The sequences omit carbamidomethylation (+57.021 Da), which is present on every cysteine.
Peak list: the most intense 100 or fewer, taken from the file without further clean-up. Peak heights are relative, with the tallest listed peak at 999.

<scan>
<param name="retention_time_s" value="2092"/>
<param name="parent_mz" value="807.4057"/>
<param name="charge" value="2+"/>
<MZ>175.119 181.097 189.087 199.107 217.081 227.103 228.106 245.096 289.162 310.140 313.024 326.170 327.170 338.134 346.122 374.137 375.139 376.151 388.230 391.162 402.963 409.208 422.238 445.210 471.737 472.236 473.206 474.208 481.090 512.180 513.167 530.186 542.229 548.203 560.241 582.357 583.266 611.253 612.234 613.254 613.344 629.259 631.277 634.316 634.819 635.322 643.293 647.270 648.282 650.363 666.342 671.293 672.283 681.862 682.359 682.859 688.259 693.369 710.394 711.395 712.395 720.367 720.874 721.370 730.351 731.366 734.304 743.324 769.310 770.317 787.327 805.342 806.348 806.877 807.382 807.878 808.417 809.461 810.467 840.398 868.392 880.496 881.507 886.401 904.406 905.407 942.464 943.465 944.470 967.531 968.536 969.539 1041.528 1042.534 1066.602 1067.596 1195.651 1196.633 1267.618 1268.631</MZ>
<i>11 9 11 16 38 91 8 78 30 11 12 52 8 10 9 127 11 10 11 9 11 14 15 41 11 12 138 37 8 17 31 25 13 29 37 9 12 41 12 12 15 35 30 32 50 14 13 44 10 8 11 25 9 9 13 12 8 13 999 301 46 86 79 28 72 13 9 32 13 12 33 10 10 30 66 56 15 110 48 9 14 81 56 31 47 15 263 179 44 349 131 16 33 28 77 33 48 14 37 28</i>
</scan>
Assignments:
175.119 y1
289.162 y3
388.230 y4
613.344 y6
710.394 y7
809.461 y8
880.496 y9
967.531 y10
1066.602 y11
1195.651 y12
720.367 y14++
548.203 b5
647.270 b6
734.304 b7
805.342 b8
904.406 b9
693.369 y7-NH3
530.186 b5-H2O
629.259 b6-H2O
787.327 b8-H2O
886.401 b9-H2O
245.096 internal-PM[Oxidation]
374.137 internal-PM[Oxidation]E
376.151 internal-M[Oxidation]EV
422.238 internal-VPPQ
473.206 internal-PM[Oxidation]EV
560.241 internal-PM[Oxidation]EVS
631.277 internal-PM[Oxidation]EVSA
375.139 internal-PM[Oxidation]E M+1
474.208 internal-PM[Oxidation]EV M+1
711.395 y7 M+1
712.395 y7 M+2
720.874 y14++ M+1
721.370 y14++ M+2
806.348 b8 M+1
810.467 y8 M+1
881.507 y9 M+1
905.407 b9 M+1
968.536 y10 M+1
969.539 y10 M+2
1067.596 y11 M+1
Best match: SSPM[Oxidation]EVSAVPPQVGGR 90%
Monoisotopic mass: 1612.7879 Da; Mass error: +5.5 ppm; Cleavages seen: 11 of 15; Protein: Suppressor of cytokine signaling 6 (SOCS6, O14544); Protein's organism: Homo sapiens; Observed mass: 1612.797 Da

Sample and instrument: In terms of species, the sample is from Homo sapiens. Acquired with HCD fragmentation.